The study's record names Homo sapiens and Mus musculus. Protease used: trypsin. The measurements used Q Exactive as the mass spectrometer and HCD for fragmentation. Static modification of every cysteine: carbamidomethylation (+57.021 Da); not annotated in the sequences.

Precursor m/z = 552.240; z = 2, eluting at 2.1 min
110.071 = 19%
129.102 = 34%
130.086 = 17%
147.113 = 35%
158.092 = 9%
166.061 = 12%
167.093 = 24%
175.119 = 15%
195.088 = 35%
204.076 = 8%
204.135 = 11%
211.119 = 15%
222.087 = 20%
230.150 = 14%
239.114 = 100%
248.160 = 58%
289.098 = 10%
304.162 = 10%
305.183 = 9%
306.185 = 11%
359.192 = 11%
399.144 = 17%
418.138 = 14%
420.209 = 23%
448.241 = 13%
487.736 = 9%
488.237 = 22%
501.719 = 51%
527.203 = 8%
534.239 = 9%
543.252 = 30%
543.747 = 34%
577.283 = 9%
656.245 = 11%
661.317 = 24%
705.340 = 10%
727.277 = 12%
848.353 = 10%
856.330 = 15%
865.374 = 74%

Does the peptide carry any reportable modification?
No.

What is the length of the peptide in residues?
It has 9 residues.

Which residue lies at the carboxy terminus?
Lysine, written K.

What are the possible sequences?
THCQEAETK
Match probability: 90%

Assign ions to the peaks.
ion	m/z
imm H	110.071
y(1)-H2O	129.102
y(1)-NH3	130.086
y(1)	147.113
a(2)	211.119
y(2)-H2O	230.150
b(2)	239.114
y(2)	248.160
int(CQ)	289.098
y(3)-H2O	359.192
b(3)	399.144
int(CQE)	418.138
y(4)	448.241
y(8)²⁺	501.719
b(4)	527.203
y(5)	577.283
b(5)	656.245
y(6)	705.340
b(6)	727.277
y(7)-NH3	848.353
b(7)	856.330
y(7)	865.374

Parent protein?
E3 ubiquitin-protein ligase RNF213 (RNF213, Q63HN8, Homo sapiens), residues 308 to 316.